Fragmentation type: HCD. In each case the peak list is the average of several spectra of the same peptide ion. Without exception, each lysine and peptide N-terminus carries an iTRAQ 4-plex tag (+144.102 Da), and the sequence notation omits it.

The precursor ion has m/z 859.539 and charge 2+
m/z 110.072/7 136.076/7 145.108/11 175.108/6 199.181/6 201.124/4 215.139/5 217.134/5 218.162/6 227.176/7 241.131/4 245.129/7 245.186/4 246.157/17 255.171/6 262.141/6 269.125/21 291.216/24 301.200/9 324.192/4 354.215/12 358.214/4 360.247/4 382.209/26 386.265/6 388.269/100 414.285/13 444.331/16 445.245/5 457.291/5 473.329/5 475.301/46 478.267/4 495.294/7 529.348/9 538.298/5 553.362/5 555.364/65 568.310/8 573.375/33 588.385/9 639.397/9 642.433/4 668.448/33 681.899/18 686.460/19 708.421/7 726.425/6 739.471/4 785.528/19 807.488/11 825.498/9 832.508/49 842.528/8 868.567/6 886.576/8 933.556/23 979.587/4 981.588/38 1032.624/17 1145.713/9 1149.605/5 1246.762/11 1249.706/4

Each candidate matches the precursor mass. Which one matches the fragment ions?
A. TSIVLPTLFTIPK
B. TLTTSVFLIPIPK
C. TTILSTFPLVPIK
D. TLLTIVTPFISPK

D, TLLTIVTPFISPK. Totals of matched b and y ions: 3 for A, 3 for B, 5 for C and 14 for D.

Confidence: very strong
Peak annotations:
145.108,whole tag
199.181,internal LL-28
201.124,internal VT
215.139,internal LT
217.134,internal PF-28
218.162,a1
227.176,internal LL
245.129,internal PF
246.157,b1
291.216,y1
358.214,internal PFI
388.269,y2
444.331,a3
445.245,internal VTPF
457.291,y3-18
475.301,y3
555.364,b4-18
573.375,b4
588.385,y4
668.448,b5-18
686.460,b5
785.528,b6
832.508,y6
868.567,b7-18
886.576,b7
933.556,y7
1032.624,y8
1145.713,y9
1246.762,y10